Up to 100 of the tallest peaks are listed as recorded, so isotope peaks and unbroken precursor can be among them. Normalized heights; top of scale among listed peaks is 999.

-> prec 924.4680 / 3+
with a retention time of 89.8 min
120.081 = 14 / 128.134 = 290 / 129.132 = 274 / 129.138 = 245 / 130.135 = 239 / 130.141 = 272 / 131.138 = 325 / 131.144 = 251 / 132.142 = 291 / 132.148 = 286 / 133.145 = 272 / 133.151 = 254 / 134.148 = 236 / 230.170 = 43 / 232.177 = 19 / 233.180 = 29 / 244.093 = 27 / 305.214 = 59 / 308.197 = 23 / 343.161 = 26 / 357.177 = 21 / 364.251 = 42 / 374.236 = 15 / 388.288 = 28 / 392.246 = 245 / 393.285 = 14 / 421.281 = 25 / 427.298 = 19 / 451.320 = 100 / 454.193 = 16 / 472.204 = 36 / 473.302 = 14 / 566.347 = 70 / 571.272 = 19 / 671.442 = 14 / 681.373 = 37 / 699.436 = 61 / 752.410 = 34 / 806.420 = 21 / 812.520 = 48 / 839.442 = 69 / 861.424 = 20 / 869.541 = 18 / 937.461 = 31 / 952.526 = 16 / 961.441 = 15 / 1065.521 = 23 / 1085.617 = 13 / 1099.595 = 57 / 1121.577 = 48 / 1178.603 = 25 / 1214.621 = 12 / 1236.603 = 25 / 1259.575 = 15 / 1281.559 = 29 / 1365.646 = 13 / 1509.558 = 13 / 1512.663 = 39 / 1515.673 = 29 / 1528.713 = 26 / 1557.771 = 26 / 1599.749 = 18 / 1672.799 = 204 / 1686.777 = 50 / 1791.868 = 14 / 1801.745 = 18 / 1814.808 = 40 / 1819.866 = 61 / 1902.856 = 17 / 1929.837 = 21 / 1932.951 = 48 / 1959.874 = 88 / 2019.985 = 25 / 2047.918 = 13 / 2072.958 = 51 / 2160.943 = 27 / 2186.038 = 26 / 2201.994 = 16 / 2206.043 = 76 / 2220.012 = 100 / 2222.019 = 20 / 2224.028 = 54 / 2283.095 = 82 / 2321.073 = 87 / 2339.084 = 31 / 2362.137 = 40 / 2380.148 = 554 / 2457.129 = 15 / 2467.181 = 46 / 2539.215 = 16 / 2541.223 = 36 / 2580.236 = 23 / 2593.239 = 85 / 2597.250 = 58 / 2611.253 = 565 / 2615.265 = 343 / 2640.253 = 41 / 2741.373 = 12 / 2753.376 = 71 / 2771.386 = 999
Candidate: [TMTpro]-SPPLIGSESAYEDFLSADDK[TMTpro] with a sodium ion in place of a proton (+21.982 Da); the site is not settled (confidence 90%)
From protein: Microtubule-associated protein 1B (Map1b, P15205); Protein positions: 1393-1412; Protein's organism: Rattus norvegicus; Precursor neutral mass: 2770.382 Da
Fragment matches:
120.081  imm F
128.134  reporter
129.132  reporter
129.138  reporter
130.135  reporter
130.141  reporter
131.138  reporter
131.144  reporter
132.142  reporter
132.148  reporter
133.145  reporter
133.151  reporter
134.148  reporter
305.214  whole tag
308.197  internal PPL
364.251  a1
392.246  b1
421.281  internal PPLI
451.320  y1
566.347  y2
671.442  a4
681.373  y3
699.436  b4
752.410  y4
812.520  b5
839.442  y5
869.541  b6
952.526  y6
1085.617  b8
1099.595  y7
1214.621  y8
1365.646  y9
1528.713  y10
1557.771  b12
1599.749  y11
1672.799  b13
1686.777  y12
1791.868  a14
1819.866  b14
1902.856  y14
1932.951  b15
1959.874  y15
2019.985  b16
2072.958  y16
2186.038  y17
2206.043  b18
2283.095  y18
2321.073  b19
2362.137  y19-H2O
2380.148  y19
2771.386  precursor

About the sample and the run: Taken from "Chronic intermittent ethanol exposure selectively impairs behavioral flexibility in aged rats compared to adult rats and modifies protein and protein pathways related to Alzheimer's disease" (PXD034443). The sample comes from Rattus norvegicus. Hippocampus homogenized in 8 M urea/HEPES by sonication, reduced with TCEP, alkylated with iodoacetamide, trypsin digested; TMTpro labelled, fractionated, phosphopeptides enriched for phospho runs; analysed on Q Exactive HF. Conditions of this sample: material: hippocampus; time: aged (70 weeks old at start); tmt mix: ethanol gavage and water gavage rats; fraction: 20. enzyme=trypsin. Instrument: Q Exactive HF.